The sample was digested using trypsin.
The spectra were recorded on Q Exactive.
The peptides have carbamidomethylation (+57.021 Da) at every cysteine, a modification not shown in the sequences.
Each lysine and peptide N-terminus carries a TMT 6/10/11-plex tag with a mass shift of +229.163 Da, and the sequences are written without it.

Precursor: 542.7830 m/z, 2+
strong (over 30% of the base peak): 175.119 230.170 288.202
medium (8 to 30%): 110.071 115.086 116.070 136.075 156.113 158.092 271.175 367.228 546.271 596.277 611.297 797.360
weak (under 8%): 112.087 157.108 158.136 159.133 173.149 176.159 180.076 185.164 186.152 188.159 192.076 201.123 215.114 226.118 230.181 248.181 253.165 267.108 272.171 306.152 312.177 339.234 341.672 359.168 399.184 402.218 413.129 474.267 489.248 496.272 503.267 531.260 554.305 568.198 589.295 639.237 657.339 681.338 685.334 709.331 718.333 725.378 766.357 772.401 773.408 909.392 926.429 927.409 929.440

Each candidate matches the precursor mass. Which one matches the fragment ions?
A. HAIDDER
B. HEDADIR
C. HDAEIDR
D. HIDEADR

Pick B, HEDADIR. Matches (b and y ions) = 3 for A, 11 for B, 4 for C and 3 for D.

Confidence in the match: 99%
Ions assigned: 110.071 is imm(H); 112.087 is imm(R-NH3); 157.108 is y1-H2O; 158.092 is y1-NH3; 175.119 is y1; 230.170 is intact tag; 271.175 is y2-NH3; 288.202 is y2; 339.234 is a1; 341.672 is b4(2+); 367.228 is b1; 399.184 is b5(2+); 474.267 is y4; 496.272 is b2; 589.295 is y5; 611.297 is b3; 718.333 is y6; 797.360 is b5